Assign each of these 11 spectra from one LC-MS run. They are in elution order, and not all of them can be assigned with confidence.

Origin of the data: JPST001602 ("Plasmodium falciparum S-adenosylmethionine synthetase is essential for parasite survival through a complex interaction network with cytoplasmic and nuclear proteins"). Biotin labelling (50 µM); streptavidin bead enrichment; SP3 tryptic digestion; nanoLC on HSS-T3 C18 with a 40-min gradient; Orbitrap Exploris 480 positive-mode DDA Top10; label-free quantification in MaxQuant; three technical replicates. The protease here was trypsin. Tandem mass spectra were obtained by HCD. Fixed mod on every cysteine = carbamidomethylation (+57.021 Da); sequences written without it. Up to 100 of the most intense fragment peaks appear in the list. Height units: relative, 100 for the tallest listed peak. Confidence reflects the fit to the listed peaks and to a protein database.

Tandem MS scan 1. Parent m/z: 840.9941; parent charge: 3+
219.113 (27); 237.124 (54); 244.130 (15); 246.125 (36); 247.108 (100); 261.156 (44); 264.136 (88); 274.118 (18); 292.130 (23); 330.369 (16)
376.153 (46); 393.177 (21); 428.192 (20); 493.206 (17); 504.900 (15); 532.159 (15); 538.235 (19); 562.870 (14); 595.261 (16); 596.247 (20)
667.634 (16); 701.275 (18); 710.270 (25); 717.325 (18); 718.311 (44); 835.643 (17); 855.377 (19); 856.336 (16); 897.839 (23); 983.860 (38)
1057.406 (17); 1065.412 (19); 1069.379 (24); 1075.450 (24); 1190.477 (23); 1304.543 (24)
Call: QYTYGDEDDMNNGYHNNNN[+0.9840]NK, 0.70; alternatively QYTYGDEDDMNNGYHN[+0.9840]NNNNK, 0.05; alternatively QYTYGDEDDMNNGYHNN[+0.9840]NNNK, 0.05
These differ only in where the modification sits.
Interpreted peaks, taking the likeliest candidate:
244.130  y2-NH3
261.156  y2
264.136  a2
274.118  b2-H2O
292.130  b2
376.153  b3-NH3
393.177  b3
428.192  y7²⁺
538.235  y9²⁺
595.261  y10²⁺
701.275  y6-NH3
710.270  b6-H2O
718.311  y6
855.377  y7
1069.379  b9-H2O
1075.450  y9

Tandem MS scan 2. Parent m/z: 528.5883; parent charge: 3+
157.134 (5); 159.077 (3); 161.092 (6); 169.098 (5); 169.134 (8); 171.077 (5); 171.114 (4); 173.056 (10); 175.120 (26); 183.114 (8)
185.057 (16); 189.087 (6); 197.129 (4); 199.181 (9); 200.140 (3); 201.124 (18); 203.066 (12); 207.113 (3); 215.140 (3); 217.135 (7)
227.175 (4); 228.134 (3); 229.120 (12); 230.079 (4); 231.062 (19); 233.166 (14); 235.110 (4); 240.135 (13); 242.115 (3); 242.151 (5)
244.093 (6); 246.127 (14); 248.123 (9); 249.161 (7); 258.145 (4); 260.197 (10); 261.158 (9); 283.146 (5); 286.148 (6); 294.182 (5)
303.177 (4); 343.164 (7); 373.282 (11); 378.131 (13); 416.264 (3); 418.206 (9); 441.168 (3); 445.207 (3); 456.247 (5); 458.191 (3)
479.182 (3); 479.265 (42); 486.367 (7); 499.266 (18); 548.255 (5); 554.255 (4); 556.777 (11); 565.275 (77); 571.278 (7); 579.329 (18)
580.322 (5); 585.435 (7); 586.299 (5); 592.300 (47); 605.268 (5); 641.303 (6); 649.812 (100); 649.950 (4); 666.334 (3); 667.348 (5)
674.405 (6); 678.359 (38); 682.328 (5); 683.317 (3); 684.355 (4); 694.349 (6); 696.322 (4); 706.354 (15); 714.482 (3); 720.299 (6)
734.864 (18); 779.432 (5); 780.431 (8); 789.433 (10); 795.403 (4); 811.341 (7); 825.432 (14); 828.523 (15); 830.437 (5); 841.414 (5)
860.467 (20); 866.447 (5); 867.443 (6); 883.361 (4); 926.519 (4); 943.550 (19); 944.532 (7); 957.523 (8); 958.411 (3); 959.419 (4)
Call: N[+0.9840]GLDADRFDYLQR, 0.99
Molecular formula: C68H102N20O24
Backbone bonds with an ion: 12 of 12
Residues whose order the peaks leave open: none
Interpreted peaks:
173.056  b2
175.120  y1
258.145  a3
286.148  y2-NH3
303.177  y2
416.264  y3
499.266  y7²⁺
556.777  y8²⁺
579.329  y4
592.300  y9²⁺
649.812  y10²⁺
694.349  y5
696.322  b12-H2O²⁺
706.354  y11²⁺
734.864  y12²⁺
841.414  y6

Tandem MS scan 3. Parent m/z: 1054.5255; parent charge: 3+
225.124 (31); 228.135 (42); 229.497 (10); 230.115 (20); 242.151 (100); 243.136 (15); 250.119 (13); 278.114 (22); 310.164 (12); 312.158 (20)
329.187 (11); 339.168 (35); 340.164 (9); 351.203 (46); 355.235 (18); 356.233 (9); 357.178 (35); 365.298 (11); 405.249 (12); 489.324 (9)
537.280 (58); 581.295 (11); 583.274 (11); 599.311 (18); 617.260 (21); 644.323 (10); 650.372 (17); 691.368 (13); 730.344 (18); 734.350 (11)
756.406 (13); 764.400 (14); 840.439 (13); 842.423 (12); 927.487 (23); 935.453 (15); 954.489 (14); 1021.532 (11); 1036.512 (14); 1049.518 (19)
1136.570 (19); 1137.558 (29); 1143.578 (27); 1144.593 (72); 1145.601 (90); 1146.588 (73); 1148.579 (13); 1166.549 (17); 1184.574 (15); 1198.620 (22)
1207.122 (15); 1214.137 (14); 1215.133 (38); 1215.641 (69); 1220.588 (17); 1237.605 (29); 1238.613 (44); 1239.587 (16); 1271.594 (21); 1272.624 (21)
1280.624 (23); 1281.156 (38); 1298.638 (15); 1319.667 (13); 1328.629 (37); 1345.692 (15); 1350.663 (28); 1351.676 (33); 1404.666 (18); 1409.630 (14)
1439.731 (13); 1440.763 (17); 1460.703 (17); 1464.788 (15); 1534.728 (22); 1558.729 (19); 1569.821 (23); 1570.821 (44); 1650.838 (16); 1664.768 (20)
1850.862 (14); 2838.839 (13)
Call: LQITQEELN[+0.9840]KIEYTEGSEQYNIWFGK, 0.65; alternatively LQITQEELNKIEYTEGSEQYNIWFGK as its M+1 isotope, 0.20
Either deamidation, or the instrument picked a heavier isotope.
Interpreted peaks, taking the likeliest candidate:
225.124  b2-NH3
242.151  b2
351.203  y3
355.235  b3
537.280  y4
650.372  y5
764.400  y6
842.423  b7
927.487  y7
1166.549  y9-H2O
1184.574  y9
1198.620  b10
1271.594  y10
1328.629  y11
1440.763  b12
1460.703  y24²⁺
1558.729  y13

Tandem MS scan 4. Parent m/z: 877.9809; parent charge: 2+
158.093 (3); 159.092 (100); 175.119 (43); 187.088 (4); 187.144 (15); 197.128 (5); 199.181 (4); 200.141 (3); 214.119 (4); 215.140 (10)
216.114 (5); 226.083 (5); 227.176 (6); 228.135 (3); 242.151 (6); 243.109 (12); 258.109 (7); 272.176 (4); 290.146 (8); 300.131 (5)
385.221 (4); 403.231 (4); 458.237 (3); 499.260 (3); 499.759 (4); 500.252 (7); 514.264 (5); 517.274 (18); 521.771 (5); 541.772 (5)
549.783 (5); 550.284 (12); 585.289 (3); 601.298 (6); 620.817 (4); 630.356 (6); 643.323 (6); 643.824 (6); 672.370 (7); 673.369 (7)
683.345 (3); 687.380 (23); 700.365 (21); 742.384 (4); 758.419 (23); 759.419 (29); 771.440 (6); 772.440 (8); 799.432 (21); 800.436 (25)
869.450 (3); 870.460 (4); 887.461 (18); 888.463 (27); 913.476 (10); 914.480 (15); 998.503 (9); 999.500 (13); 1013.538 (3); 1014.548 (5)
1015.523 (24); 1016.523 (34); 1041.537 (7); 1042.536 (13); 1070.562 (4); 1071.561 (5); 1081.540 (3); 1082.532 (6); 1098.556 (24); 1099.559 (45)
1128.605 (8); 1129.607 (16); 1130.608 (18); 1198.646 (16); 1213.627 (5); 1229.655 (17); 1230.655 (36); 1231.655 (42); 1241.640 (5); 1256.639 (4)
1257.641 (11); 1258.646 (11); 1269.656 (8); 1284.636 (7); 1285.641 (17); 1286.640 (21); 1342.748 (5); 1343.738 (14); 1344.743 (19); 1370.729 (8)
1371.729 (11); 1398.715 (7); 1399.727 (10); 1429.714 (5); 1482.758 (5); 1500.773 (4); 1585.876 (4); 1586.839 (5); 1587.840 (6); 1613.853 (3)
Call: ILVCAPSNAAIDEILR, 0.60
Interpreted peaks:
158.093  y1-NH3
175.119  y1
199.181  a2
227.176  b2
1198.646  y11
1429.714  y13

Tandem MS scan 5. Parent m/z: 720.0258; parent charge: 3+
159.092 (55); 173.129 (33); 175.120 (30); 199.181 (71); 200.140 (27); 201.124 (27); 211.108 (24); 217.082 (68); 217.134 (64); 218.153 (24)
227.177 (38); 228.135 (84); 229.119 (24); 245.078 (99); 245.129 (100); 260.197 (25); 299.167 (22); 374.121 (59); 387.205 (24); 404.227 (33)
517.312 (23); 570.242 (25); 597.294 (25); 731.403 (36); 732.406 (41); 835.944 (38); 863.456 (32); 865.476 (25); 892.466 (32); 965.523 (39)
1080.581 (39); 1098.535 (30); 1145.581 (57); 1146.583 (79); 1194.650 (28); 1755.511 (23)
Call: DEELFEQHGIDVIDIWAK as its M+1 isotope, 0.90
Molecular formula: C98H145N23O32
Backbone bonds with an ion: 6 of 17
Residues whose order the peaks leave open: D1-E2, F5-D14, A17-K18
Interpreted peaks:
159.092  imm W
200.140  y2-H2O
201.124  y2-NH3
217.082  a2
218.153  y2
245.078  b2
374.121  b3
387.205  y3-NH3
404.227  y3
517.312  y4
835.944  y14²⁺
892.466  y15²⁺

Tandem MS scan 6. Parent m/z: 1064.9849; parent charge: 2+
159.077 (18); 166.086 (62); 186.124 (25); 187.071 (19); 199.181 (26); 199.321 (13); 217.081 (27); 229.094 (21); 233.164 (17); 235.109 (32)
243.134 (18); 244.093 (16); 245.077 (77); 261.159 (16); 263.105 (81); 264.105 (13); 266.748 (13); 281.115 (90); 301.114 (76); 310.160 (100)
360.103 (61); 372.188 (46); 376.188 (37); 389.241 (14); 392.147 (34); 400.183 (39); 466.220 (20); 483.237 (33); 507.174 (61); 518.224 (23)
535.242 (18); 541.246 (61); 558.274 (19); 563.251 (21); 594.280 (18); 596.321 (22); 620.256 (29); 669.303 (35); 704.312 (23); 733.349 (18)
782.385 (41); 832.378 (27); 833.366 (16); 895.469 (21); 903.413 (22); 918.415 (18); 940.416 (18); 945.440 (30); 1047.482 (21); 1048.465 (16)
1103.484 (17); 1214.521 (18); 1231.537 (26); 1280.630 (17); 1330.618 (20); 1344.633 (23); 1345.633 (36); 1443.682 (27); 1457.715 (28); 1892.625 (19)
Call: GENVYGEK[+226.0776]QILFDEDF, 0.85
Molecular formula: C96H137N21O32S
Backbone bonds with an ion: 11 of 15
Residues whose order the peaks leave open: G1-E2, E7-K8, F12-E14
Interpreted peaks:
159.077  a2
166.086  y1
187.071  b2
263.105  y2-H2O
281.115  y2
301.114  b3
360.103  int(DED)
372.188  a4
376.188  int(LFD)
392.147  y3-H2O
400.183  b4
507.174  y4-H2O
541.246  int(GEK[+226.0776])
563.251  b5
596.321  int(K[+226.0776]QI)
620.256  b6
669.303  int(GEK[+226.0776]Q)
704.312  int(YGEK[+226.0776])
1103.484  b8
1214.521  b9-NH3
1231.537  b9
1344.633  b10
1345.633  b10 iso1
1457.715  b11

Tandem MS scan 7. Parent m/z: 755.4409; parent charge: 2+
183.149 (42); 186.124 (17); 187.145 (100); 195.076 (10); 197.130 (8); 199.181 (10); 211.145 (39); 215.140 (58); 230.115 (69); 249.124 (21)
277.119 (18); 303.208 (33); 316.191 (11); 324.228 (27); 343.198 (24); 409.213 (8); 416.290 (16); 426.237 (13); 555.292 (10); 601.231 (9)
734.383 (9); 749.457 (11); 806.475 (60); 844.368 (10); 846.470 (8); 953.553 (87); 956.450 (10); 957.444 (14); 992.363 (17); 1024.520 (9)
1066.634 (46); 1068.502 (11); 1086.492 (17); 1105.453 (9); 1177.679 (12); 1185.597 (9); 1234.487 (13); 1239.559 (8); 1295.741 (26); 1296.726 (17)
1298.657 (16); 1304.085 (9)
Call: TITQLFGGYLLGVK, 0.99
Molecular formula: C72H116N16O19
Backbone bonds with an ion: 8 of 13
Residues whose order the peaks leave open: T1-I2, G8-L10, G12-K14
Interpreted peaks:
187.145  a2
197.130  b2-H2O
215.140  b2
230.115  int(TQ)
303.208  y3
316.191  b3
343.198  int(ITQ)
416.290  y4
426.237  b4-H2O
749.457  y7
806.475  y8
953.553  y9
1066.634  y10
1177.679  y11-NH3
1295.741  y12

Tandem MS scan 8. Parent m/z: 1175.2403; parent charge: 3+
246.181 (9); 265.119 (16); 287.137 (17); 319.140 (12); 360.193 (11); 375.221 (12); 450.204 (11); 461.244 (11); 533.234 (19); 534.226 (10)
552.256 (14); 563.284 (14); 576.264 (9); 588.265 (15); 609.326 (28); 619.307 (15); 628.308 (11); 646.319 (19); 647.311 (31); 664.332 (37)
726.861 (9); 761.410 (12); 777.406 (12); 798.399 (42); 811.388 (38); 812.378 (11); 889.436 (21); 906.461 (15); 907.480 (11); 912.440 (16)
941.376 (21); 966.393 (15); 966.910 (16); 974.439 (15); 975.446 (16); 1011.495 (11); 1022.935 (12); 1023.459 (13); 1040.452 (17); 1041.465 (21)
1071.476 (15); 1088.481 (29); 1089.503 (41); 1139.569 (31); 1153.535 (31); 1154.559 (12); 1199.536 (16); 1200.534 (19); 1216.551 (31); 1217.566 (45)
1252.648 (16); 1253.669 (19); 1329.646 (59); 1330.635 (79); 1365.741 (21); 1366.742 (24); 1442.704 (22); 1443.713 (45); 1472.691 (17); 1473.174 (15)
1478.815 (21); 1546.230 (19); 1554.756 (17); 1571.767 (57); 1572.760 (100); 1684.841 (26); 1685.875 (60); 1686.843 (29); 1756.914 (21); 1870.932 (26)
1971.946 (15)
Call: LMEEDHWVLTCDSSNNIILLNLNPIYYDK as its M+1 isotope, 0.90
Molecular formula: C157H240N38O50S2
Backbone bonds with an ion: 11 of 28
Residues whose order the peaks leave open: L1-W7, T10-N16, N21-L22, P24-I25, Y26-K29
Interpreted peaks:
588.265  y4
798.399  y6
912.440  y7
941.376  b7
966.393  b16²⁺
1022.935  b17²⁺
1040.452  b8
1139.569  y9
1153.535  b9
1252.648  y10
1365.741  y11
1366.742  y11 iso1
1478.815  y12

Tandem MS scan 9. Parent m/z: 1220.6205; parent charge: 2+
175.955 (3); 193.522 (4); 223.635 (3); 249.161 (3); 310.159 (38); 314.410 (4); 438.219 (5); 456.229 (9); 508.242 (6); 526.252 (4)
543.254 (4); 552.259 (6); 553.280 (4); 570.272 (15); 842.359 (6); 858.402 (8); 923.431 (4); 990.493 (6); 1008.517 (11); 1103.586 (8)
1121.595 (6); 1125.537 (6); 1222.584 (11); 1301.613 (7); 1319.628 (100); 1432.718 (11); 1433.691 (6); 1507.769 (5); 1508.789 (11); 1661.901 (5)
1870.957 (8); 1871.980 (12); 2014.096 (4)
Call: K[+226.0776]TNPLDLLPPSNFSLDEWK, 0.40
Interpreted peaks:
438.219  b2-H2O
456.229  b2
543.254  int(PPSNF)
552.259  b3-H2O
570.272  b3
990.493  b7-H2O
1008.517  b7
1103.586  b8-H2O
1121.595  b8
1125.537  y9
1222.584  y10
1301.613  y11-H2O
1319.628  y11
1432.718  y12
1870.957  y16

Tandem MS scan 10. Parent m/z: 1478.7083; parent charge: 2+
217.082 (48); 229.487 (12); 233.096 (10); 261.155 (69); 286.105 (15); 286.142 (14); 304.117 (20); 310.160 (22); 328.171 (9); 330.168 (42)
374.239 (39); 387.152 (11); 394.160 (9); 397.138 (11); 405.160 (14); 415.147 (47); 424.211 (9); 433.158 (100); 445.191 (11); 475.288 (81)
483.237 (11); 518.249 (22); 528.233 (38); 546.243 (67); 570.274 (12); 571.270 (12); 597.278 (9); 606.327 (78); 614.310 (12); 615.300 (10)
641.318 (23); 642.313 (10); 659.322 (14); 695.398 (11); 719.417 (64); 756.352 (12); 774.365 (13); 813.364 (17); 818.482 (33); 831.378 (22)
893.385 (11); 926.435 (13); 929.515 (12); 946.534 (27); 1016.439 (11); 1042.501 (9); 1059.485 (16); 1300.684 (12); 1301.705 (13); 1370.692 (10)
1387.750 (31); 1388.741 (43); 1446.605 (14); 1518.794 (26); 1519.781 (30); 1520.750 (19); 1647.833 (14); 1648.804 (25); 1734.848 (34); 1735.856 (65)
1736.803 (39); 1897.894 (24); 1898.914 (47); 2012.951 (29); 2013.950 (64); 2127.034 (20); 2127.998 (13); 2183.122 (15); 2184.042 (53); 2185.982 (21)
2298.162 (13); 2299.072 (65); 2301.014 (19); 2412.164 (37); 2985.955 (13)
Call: TDSEILDGLDYSEMSK[+226.0776]QVLMTLNK, 0.90
Molecular formula: C126H206N30O45S3
Backbone bonds with an ion: 20 of 23
Residues whose order the peaks leave open: T1-D2, S15-K16, N23-K24
Interpreted peaks:
217.082  b2
233.096  int(MT)
261.155  y2
286.105  b3-H2O
286.142  int(LDG)
304.117  b3
330.168  int(SEI)
374.239  y3
405.160  a4
415.147  b4-H2O
433.158  b4
445.191  int(DSEI)
475.288  y4
483.237  int(K[+226.0776]Q)
518.249  a5
528.233  b5-H2O
546.243  b5
570.274  int(SK[+226.0776]Q)
606.327  y5
641.318  b6-H2O
659.322  b6
719.417  y6
756.352  b7-H2O
774.365  b7
813.364  b8-H2O
818.482  y7
831.378  b8
926.435  b9-H2O
929.515  y8-NH3
946.534  y8
1059.485  b10
1370.692  y22²⁺
1387.750  y10
1518.794  y11
1647.833  y12
1734.848  y13
1735.856  y13 iso1
1897.894  y14
2012.951  y15
2013.950  y15 iso1

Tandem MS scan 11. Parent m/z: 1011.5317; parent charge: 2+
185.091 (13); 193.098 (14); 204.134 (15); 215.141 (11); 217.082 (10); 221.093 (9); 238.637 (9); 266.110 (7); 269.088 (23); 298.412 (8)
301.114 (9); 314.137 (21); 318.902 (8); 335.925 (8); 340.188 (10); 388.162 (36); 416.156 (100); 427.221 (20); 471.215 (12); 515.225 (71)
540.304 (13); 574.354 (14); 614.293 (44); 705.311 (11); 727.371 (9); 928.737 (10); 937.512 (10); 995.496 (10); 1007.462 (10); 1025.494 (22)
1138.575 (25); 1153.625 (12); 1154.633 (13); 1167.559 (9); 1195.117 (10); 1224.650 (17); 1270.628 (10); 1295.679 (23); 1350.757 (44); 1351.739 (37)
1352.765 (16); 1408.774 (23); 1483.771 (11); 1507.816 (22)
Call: GN[-17.0265]NFVVLAADTYSINSIIK, 0.20; alternatively GNN[-17.0265]FVVLAADTYSINSIIK, 0.20
These differ only in where the modification sits.
Interpreted peaks, taking the likeliest candidate:
217.082  int(DT)
269.088  b3
388.162  a4
416.156  b4
515.225  b5
574.354  y5
614.293  b6
727.371  b7
1153.625  y10
1154.633  y10 iso1
1224.650  y11
1295.679  y12
1408.774  y13
1507.816  y14